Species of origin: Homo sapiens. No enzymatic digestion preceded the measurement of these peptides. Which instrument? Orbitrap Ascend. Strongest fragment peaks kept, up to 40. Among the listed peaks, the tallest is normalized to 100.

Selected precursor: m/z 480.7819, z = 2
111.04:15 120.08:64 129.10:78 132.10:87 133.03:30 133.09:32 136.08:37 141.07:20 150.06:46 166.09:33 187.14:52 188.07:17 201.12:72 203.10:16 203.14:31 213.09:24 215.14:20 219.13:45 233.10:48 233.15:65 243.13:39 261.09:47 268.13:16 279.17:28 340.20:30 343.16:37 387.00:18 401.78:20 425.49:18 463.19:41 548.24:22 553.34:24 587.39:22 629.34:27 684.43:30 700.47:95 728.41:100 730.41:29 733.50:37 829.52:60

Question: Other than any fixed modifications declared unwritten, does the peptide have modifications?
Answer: Negative.

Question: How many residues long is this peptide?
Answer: A total of 8 residues.

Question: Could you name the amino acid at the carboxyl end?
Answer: Leucine or isoleucine (L/I)

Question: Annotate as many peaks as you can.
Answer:
m/z 132.10: y1+ +L
m/z 233.15: y2+ +T
m/z 587.39: y5+ +RVV
m/z 700.47: y6+ +I
m/z 261.09: b2+ +ME
m/z 629.34: b5+ +IRV
m/z 728.41: b6+ +V
m/z 215.14: y2-H2O+
m/z 233.10: a2+

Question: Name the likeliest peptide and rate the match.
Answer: MEIRVVTL
Reliability: near certain, 99%
Could also be: none

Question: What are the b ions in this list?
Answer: b2, b5 and b6.

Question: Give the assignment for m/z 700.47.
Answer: m/z 700.47 represents y6+, namely the last 6 residues (IRVVTL), charge 1+.

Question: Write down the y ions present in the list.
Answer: y1, y2, y5 and y6.

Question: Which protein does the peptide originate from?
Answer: E3 ubiquitin-protein ligase TRIM23 (TRIM23, P36406), residues 403 to 410.